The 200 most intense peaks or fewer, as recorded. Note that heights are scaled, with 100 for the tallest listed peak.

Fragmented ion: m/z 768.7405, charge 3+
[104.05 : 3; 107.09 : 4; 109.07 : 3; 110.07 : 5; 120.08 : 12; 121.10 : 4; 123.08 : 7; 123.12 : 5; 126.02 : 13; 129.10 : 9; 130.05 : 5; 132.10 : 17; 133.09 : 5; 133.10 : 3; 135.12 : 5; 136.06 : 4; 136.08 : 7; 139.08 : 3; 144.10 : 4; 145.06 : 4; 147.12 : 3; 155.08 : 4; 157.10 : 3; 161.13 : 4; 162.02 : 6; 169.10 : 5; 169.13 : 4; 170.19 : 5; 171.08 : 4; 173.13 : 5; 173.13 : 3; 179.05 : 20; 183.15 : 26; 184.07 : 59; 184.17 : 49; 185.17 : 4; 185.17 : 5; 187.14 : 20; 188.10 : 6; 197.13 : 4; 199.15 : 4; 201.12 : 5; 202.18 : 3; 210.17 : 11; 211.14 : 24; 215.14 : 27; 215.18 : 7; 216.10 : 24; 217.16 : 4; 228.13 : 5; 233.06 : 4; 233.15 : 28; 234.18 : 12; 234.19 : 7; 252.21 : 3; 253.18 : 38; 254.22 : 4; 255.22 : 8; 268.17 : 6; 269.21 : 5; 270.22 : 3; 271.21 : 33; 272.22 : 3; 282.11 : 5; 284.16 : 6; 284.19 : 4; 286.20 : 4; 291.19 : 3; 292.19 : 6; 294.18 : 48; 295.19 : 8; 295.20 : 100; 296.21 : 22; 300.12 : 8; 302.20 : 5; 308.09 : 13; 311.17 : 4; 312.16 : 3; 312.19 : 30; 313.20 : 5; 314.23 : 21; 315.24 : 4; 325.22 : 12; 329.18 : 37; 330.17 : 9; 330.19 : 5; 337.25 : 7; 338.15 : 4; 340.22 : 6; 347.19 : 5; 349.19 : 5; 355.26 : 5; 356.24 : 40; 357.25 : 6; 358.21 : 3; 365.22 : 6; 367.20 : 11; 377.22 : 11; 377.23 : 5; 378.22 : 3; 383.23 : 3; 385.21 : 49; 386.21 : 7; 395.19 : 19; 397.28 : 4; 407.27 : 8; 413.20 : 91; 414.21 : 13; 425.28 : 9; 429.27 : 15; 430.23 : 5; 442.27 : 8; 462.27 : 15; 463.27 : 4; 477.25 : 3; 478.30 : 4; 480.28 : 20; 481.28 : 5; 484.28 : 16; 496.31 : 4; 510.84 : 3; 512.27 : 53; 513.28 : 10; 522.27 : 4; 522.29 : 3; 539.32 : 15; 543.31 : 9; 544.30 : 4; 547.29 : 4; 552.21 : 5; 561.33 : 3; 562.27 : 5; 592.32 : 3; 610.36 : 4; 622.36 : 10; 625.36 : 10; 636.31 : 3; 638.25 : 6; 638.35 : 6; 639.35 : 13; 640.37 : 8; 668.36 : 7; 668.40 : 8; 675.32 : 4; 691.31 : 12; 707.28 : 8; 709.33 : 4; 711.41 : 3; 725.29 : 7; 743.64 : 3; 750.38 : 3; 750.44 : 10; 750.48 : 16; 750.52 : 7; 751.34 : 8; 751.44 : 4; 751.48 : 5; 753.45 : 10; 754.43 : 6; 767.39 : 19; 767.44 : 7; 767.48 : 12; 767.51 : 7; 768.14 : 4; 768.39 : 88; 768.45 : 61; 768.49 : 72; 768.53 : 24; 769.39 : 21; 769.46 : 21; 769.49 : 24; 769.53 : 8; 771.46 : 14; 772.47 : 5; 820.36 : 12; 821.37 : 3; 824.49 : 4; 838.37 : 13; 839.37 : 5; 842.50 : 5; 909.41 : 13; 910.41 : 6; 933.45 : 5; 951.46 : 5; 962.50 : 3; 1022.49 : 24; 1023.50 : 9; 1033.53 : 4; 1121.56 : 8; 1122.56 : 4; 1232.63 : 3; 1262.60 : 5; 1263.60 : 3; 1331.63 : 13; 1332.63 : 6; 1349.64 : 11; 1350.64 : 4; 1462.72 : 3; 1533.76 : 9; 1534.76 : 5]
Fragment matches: 110.07 -> imm H, 132.10 -> y1, 171.08 -> a2, 215.14 -> y2-H2O, 233.15 -> y2, 282.11 -> b3-H2O, 294.18 -> internal PIT-H2O, 295.19 -> internal PIT-H2O 13C, 300.12 -> b3, 312.19 -> internal PIT, 313.20 -> internal PIT 13C, 329.18 -> y3-H2O, 330.17 -> y3-NH3, 330.19 -> y3-H2O 13C, 338.15 -> internal AEH, 347.19 -> y3, 383.23 -> internal APIT, 385.21 -> a4, 386.21 -> a4 13C, 395.19 -> b4-H2O, 397.28 -> internal LVIA, 413.20 -> b4, 414.21 -> b4 13C, 425.28 -> internal PITL, 430.23 -> internal TLNT, 442.27 -> y4-H2O, 484.28 -> a5, 512.27 -> b5, 513.28 -> b5 13C, 539.32 -> internal PITLN, 543.31 -> y5-H2O, 544.30 -> y5-NH3, 561.33 -> y5, 625.36 -> b6, 640.37 -> internal PITLNT, 675.32 -> b13++, 753.45 -> y7-H2O, 754.43 -> y7-NH3, 771.46 -> y7, 772.47 -> y7 13C, 824.49 -> y8-H2O, 842.50 -> y8, 962.50 -> b9, 1033.53 -> b10, 1262.60 -> b12, 1263.60 -> b12 13C, 1331.63 -> b13-H2O, 1332.63 -> b13-H2O 13C, 1349.64 -> b13, 1350.64 -> b13 13C, 1462.72 -> b14, 1533.76 -> b15, 1534.76 -> b15 13C
Suggested sequence: (pyro)-QSTLVIAEHANDSLAPITLNTI - 0.99
Molecular formula: C101H166N26O35
Calculated mass: 2303.2009 Da
Mass error: -0.5 ppm
Intensity explained: 30%
Backbone bonds with an ion: 14 of 21
Protein: Electron transfer flavoprotein subunit alpha, mitochondrial (Etfa, Q99LC5)
Residues: 20-41
Species: Mus musculus

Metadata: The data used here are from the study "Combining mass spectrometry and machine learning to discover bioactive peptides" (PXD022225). The sample material stems from Mus musculus. No enzymatic digestion preceded the measurement of these peptides. Fragmentation used: HCD.